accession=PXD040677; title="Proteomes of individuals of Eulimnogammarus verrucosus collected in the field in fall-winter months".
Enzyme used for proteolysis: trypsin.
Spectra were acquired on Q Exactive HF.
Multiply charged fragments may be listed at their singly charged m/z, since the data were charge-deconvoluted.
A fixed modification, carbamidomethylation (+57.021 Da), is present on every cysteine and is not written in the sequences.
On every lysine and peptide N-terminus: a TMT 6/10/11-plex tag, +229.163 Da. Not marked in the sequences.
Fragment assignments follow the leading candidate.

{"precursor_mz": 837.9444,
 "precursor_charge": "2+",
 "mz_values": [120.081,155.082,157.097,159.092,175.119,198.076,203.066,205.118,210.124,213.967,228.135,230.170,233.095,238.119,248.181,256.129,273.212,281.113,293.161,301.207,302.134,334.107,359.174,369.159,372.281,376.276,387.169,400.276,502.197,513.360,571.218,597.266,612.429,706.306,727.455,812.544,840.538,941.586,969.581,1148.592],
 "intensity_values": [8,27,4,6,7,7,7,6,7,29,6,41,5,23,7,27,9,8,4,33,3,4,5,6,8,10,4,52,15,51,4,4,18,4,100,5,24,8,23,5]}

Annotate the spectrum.
  205.118 y2
  706.306 y7
  301.207 b1
  400.276 b2
  513.360 b3
  612.429 b4
  727.455 b5
  840.538 b6
  969.581 b7
  302.134 y3-18
  273.212 a1
  372.281 a2
  812.544 a6
  941.586 a7
  155.082 internal PG
  203.066 internal DS
  233.095 internal TM
  238.119 internal PGT-18
  256.129 internal PGT
  334.107 internal MDS
  387.169 internal PGTM
  502.197 internal PGTMD
  230.170 tag ion

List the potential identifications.
AVLVDLEPGTMDSV
Confidence: secure, 99%

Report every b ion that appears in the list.
b1, b2, b3, b4, b5, b6 and b7.

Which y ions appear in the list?
y2 and y7.

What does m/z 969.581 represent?
The annotation at m/z 969.581 is b7, which stands for the first 7 residues (AVLVDLE), charge 1+.